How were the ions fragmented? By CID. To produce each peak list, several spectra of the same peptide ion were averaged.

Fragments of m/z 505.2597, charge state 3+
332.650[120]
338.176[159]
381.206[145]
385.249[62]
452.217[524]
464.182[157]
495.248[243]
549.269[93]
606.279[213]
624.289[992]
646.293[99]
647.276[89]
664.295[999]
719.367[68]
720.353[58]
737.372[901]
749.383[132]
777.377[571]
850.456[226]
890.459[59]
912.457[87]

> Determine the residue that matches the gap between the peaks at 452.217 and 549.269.
Difference 97.052, in line with proline (P) (residue mass 97.053).

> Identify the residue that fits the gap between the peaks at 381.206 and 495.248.
A residue mass of 114.043, that of asparagine (N), matches the observed gap of 114.042.

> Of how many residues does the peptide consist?
It contains 13 residues.

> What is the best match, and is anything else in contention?
SIHNPDILENFSK
Estimated confidence: confident, 99%
Alternative assignments: nothing close

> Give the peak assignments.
{"664.295": "b6", "624.289": "y5", "737.372": "y6", "777.377": "b7", "452.217": "b4", "495.248": "y4", "850.456": "y7", "606.279": "y5-H2O", "338.176": "b3", "464.182": "int(HNPD)", "381.206": "y3", "749.383": "a7", "332.650": "b6^2+", "549.269": "b5", "719.367": "y6-H2O", "890.459": "b8"}

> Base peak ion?
The signal at m/z 664.295 corresponds to b6, namely the first 6 residues (SIHNPD), charge 1+.